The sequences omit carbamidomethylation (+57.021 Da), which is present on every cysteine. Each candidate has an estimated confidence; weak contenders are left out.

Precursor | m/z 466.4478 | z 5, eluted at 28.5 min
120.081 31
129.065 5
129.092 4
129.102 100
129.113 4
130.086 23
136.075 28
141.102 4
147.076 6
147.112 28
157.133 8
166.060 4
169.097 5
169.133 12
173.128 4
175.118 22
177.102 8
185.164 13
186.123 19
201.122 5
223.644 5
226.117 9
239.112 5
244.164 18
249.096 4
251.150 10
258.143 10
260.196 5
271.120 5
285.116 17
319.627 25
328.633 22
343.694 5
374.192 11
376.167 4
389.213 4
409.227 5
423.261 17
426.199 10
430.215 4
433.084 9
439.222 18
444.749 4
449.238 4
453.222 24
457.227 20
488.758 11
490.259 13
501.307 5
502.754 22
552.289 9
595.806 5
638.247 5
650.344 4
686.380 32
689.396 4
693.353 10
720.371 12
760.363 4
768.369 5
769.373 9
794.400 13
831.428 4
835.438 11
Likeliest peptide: GAQHVFQHVVPQEGKPVTNQK (prob. 90%)
PTMs: none | Elemental formula: C103H162N32O30 | Calculated mass: 2327.2135 Da | Precursor error: -4.6 ppm | Intensity explained: 41% | Species: Mus musculus | Neutral mass: 2327.203 Da | Peptide ends: one end was not made by the enzyme | Stretches of unproven order: G1-A2, Q3-Q7, P11-K15, P16-V17, N19-Q20
Interpreted peaks: {"147.112": "y1", "389.213": "y3", "490.259": "y4", "686.380": "y6", "343.694": "y6(2+)", "129.065": "b2", "768.369": "b7", "453.222": "b8(2+)", "502.754": "b9(2+)", "552.289": "b10(2+)", "129.102": "y1-18", "130.086": "y1-17", "258.143": "y2-17", "239.112": "b3-18", "376.167": "b4-18", "120.081": "F immonium"}

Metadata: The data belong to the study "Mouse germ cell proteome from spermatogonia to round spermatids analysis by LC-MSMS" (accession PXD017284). The sample is from Mus musculus. The sample: material: male germ cells; fraction: fraction 5. The proteins had been digested by trypsin. Fragmentation was carried out by HCD, with Q Exactive HF as the instrument.